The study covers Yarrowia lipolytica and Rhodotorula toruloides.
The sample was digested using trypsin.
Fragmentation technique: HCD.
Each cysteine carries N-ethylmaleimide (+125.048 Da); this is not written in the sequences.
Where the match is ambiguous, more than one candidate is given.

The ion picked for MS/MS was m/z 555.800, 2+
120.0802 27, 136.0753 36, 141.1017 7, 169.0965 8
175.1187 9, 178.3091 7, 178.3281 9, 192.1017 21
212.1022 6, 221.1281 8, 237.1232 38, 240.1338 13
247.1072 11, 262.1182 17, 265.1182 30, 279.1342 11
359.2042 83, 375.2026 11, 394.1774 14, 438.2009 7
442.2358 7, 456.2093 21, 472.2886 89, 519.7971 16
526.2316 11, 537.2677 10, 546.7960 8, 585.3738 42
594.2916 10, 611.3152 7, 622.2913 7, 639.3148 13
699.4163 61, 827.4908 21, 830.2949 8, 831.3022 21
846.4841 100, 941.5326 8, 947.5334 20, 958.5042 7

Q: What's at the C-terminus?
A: Arginine (R)

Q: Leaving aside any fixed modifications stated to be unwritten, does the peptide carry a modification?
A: No, nothing to report.

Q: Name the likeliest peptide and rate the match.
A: YTFNIIPSR
Confidence: 99%

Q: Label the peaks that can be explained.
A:
* 175.1187 = y1
* 359.2042 = y3
* 472.2886 = y4
* 585.3738 = y5
* 699.4163 = y6
* 846.4841 = y7
* 947.5334 = y8
* 265.1182 = b2
* 526.2316 = b4
* 639.3148 = b5
* 247.1072 = b2-H2O
* 394.1774 = b3-H2O
* 622.2913 = b5-NH3
* 237.1232 = a2
* 611.3152 = a5
* 546.7960 = precursor-H2O^2+
* 262.1182 = int FN
* 375.2026 = int FNI
* 120.0802 = imm(F)
* 136.0753 = imm(Y)